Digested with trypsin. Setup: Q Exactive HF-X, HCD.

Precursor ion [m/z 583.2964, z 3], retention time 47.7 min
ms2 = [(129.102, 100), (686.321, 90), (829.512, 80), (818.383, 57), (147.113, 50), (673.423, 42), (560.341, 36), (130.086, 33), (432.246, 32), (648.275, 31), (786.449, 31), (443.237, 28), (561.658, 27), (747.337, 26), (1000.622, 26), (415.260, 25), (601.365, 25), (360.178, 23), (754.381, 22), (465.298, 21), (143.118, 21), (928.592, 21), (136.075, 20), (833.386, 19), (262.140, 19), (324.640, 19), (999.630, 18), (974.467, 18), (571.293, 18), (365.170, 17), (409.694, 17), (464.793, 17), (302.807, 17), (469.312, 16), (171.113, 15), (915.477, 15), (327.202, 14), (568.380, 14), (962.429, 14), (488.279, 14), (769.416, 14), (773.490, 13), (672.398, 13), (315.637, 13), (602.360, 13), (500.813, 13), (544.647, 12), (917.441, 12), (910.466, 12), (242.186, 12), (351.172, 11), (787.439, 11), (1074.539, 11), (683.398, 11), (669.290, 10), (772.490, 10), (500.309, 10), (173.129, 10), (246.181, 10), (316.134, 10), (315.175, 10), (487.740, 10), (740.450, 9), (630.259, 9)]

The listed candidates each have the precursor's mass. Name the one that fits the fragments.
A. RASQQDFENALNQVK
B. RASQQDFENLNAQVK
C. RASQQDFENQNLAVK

Answer: A

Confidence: 0.99
Explained peaks: 147.113 is y1, 246.181 is y2, 488.279 is y4, 601.365 is y5, 672.398 is y6, 786.449 is y7, 915.477 is y8, 315.175 is b3, 443.237 is b4, 571.293 is b5, 686.321 is b6, 833.386 is b7, 962.429 is b8, 129.102 is y1-18, 130.086 is y1-17, 769.416 is y7-17, 669.290 is b6-17